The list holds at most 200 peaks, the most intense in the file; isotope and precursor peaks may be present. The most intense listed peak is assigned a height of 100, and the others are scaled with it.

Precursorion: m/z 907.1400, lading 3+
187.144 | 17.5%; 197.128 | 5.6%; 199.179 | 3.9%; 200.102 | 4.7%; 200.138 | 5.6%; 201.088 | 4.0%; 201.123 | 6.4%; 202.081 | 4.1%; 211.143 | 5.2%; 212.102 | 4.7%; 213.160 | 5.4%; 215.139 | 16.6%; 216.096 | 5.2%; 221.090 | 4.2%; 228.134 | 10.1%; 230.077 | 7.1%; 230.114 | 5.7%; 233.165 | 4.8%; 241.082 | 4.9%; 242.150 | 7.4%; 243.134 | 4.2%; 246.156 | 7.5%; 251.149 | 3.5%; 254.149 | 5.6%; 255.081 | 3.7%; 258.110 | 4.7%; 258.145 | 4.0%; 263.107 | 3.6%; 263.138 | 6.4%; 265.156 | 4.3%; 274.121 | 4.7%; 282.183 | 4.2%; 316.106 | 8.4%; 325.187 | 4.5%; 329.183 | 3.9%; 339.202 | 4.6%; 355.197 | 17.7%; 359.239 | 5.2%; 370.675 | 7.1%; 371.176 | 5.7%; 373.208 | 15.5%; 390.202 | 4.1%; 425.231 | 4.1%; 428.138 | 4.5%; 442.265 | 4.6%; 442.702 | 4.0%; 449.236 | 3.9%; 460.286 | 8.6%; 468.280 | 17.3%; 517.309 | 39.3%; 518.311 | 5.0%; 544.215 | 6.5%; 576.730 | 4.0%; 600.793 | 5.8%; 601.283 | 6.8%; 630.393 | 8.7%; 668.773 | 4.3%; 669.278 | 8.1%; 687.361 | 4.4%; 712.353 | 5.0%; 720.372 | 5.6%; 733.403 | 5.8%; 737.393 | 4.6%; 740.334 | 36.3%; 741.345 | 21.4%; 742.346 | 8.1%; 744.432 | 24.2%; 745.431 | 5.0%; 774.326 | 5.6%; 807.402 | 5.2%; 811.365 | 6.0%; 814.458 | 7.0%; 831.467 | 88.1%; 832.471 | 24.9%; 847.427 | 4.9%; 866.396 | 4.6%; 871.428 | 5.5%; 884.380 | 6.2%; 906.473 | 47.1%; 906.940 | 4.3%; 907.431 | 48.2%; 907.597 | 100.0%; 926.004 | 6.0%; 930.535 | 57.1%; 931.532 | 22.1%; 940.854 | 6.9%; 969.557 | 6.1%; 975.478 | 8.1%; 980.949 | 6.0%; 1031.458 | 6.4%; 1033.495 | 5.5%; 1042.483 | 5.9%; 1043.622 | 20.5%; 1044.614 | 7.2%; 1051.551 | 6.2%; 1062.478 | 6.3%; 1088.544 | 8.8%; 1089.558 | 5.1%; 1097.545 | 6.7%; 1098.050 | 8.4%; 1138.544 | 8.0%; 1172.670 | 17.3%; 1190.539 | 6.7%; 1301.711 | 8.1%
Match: GTITIQDTGIGMTQEELVSNLGTIAR isolated at M+1 - high, 90%
Modifications: none
Molecular formula: C114H196N32O42S
Calculated monoisotopic mass: 2717.3906 Da
Bond coverage: 12 of 25
Protein: Heat shock protein 75 kDa, mitochondrial (TRAP1, Q12931)
Location: 152-177
Order taken from the database: G1-T4, I5-Q14, A25-R26
Fragment assignments: {"831.467": "y8", "930.535": "y9", "517.309": "y5", "832.471": "y8 M+1", "744.432": "y7", "931.532": "y9 M+1", "1043.622": "y10", "355.197": "b4-18", "187.144": "internal TI-28", "468.280": "b5-18", "1172.670": "y11", "215.139": "internal TI", "373.208": "b4", "228.134": "internal NL", "630.393": "y6", "460.286": "y4", "1301.711": "y12", "246.156": "y2", "242.150": "internal IQ", "230.114": "internal TQ", "200.138": "internal NL-28", "254.149": "b3-18", "197.128": "internal TI-18", "213.160": "internal LV", "359.239": "y3", "745.431": "y7 M+1", "518.311": "y5 M+1", "712.353": "b7-17", "258.110": "internal QE", "212.102": "internal TQ-18", "243.134": "internal EL", "202.081": "internal SN", "329.183": "internal TGIG"}

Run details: The analysed material came from Homo sapiens. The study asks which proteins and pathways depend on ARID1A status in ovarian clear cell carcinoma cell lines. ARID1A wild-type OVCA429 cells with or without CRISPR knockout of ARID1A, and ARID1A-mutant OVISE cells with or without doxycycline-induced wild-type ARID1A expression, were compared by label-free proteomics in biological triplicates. Sample details: material: cultured cells; medium: RPMI 1640 with 10% fetal calf serum. Enzyme: trypsin. Precursors were fragmented using HCD.